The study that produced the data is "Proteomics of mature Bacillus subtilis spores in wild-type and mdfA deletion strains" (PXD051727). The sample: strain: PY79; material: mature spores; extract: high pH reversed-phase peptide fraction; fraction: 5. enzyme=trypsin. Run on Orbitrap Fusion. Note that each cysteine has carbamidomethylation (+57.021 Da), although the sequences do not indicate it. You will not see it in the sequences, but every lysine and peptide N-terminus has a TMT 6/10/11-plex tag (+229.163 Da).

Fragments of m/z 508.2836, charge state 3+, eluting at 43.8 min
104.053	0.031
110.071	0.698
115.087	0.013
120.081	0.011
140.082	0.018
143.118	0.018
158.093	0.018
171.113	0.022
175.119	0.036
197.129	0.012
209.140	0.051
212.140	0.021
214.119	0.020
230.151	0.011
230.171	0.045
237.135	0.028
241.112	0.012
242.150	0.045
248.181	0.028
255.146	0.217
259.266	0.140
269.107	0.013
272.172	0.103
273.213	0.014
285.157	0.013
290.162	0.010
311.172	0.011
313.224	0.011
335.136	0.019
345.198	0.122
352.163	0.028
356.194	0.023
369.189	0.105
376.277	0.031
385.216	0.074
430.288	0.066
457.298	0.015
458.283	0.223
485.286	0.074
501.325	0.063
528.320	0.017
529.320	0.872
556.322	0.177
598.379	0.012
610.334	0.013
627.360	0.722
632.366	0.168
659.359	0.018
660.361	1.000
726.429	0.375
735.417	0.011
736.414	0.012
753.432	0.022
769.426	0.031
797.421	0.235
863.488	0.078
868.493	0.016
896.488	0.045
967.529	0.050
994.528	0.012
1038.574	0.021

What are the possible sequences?
1. DIAMHVAAVNPR [99%]

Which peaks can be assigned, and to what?
104.053 Imm-M, 110.071 Imm-H, 143.118 int. VA-CO, 158.093 y1-NH3, 171.113 int. VA, 175.119 y1, 209.140 int. HV-CO, 214.119 int. VN, 230.171 whole tag, 237.135 int. HV, 241.112 int. MH-CO, 242.150 int. VAA, 255.146 y2-NH3, 269.107 int. MH, 272.172 y2, 285.157 int. AVN, 311.172 int. VNP, 345.198 b1, 356.194 int. AAVN, 369.189 y3-NH3, 430.288 a2, 458.283 b2, 485.286 y4, 501.325 a3, 529.320 b3, 556.322 y5, 610.334 y6-NH3, 627.360 y6, 632.366 a4, 660.361 b4, 726.429 y7, 769.426 a5, 797.421 b5, 863.488 y8, 868.493 a6, 896.488 b6, 967.529 b7, 994.528 y9, 1038.574 b8

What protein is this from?
Elongation factor Ts (tsf, P80700), residues 179 to 190.

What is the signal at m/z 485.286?
The ion at m/z 485.286 is y4, corresponding to the last 4 residues (VNPR), charge 1+.

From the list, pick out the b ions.
b1, b2, b3, b4, b5, b6, b7 and b8.